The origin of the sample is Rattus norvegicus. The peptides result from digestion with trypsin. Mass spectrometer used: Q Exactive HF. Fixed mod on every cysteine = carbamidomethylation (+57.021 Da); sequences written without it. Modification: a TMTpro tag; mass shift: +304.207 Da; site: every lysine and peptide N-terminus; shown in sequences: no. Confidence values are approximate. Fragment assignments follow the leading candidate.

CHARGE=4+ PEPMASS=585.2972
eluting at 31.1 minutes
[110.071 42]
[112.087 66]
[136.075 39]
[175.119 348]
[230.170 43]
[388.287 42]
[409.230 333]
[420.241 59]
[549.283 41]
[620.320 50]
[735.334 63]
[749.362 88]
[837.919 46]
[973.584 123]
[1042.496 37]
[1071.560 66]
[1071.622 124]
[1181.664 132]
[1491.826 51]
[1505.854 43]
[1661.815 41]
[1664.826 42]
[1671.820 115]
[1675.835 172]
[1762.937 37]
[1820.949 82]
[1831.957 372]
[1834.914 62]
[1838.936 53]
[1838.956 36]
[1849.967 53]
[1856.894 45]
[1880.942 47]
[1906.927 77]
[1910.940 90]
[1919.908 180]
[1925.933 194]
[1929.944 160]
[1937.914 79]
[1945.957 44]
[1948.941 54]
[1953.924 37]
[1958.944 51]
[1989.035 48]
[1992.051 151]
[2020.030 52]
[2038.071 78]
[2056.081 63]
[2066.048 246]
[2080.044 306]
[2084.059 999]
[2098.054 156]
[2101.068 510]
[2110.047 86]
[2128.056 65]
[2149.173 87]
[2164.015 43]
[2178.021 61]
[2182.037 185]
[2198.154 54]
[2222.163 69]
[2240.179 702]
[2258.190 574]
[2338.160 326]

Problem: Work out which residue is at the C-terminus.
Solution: Arginine [R].

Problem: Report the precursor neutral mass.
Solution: The calculation (m/z − 1.00728) × 4 returns 2337.160 Da.

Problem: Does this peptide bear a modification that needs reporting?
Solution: Yes. Modification(s): phosphorylation on S11.

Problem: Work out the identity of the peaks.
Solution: 110.07 [imm(H)], 112.09 [imm(R-NH3)], 175.12 [y1], 409.23 [y3], 420.24 [b1], 549.28 [b2], 620.32 [b3], 735.33 [y6-H3PO4], 749.36 [b4], 1181.66 [b5], 1491.83 [y10-H3PO4], 1505.85 [b8], 1762.94 [b10], 1820.95 [y13-H3PO4], 1831.96 [b11-H3PO4], 1929.94 [b11], 2338.16 [prec]

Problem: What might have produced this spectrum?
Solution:
- DEAEKPARPCS(ph)PHR (99%)